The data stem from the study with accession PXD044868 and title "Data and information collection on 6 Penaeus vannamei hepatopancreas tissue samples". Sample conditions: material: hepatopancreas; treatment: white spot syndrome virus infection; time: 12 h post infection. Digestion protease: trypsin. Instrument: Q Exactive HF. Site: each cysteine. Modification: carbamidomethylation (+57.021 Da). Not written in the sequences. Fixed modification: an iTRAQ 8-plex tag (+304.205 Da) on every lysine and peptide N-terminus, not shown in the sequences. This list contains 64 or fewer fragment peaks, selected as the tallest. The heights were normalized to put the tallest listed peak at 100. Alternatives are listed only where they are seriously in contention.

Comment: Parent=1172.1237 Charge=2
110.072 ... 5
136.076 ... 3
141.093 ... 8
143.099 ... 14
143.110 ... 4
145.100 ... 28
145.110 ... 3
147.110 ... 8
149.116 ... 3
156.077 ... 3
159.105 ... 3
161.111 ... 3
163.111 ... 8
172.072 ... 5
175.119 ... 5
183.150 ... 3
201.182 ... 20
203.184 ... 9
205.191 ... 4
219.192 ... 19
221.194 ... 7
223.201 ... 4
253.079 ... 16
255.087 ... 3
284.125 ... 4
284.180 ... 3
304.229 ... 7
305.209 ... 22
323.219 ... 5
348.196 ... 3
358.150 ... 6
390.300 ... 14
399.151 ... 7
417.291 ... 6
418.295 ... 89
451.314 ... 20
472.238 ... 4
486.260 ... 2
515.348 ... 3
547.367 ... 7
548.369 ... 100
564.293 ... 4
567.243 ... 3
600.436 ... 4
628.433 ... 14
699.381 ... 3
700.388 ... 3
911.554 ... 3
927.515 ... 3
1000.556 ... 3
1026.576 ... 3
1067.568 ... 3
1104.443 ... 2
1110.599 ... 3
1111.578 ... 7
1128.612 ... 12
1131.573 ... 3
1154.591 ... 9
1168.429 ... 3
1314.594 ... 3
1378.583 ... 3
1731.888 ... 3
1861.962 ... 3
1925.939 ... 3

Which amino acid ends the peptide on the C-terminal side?
K, lysine.

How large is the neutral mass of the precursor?
Neutral mass: 2342.233 Da; formula: (m/z − 1.00728) × 2.

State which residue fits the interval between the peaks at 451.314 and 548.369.
Delta = 97.055; match: proline (P) (residue mass 97.053).

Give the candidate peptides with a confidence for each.
1. LPLPADDSVSFM(ox)SDPK [secure, 99%]

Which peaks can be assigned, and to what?
| m/z | ion |
|---|---|
| 284.125 | PAD internal |
| 305.209 | whole tag |
| 390.300 | a(1) |
| 399.151 | PADD internal |
| 418.295 | b(1) |
| 451.314 | y(1) |
| 515.348 | b(2) |
| 548.369 | y(2) |
| 600.436 | a(3) |
| 628.433 | b(3) |
| 911.554 | b(6) |
| 1026.576 | b(7) |
| 1067.568 | y(7)-CH4SO |
| 1131.573 | y(7) |
| 1925.939 | y(15) |

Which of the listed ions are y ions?
y1, y2, y7 and y15.

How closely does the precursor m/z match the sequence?
From the calculated m/z, 1172.1217, an error of +1.7 ppm follows.

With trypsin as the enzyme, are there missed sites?
Count: 0.